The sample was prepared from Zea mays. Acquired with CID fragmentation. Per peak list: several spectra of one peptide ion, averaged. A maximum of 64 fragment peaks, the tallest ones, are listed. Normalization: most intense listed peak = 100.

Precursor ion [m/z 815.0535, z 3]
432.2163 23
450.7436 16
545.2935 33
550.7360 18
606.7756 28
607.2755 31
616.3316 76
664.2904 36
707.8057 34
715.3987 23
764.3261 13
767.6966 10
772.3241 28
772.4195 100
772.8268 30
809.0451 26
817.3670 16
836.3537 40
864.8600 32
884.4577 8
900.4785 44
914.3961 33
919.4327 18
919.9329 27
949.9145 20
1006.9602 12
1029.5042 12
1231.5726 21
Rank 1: GVGHAFHFDMLDSEQGVALQER
Conf.: 90%
Close rivals: none
PTMs: none; Formula: C106H159N31O34S; Matched intensity: 83%; Backbone bonds with an ion: 9 of 21
Matched peaks:
| m/z | ion |
|---|---|
| 432.2163 | y3 |
| 450.7436 | y8++ |
| 545.2935 | y4 |
| 606.7756 | b11++ |
| 607.2755 | b11++ iso1 |
| 616.3316 | y5 |
| 664.2904 | b12++ |
| 707.8057 | b13++ |
| 715.3987 | y6 |
| 772.3241 | b14++ |
| 772.4195 | y7 |
| 772.8268 | b14++ iso1 |
| 809.0451 | p-H2O+++ |
| 836.3537 | b15++ |
| 864.8600 | b16++ |
| 900.4785 | y8 |
| 914.3961 | b17++ |
| 949.9145 | b18++ |
| 1231.5726 | y11 |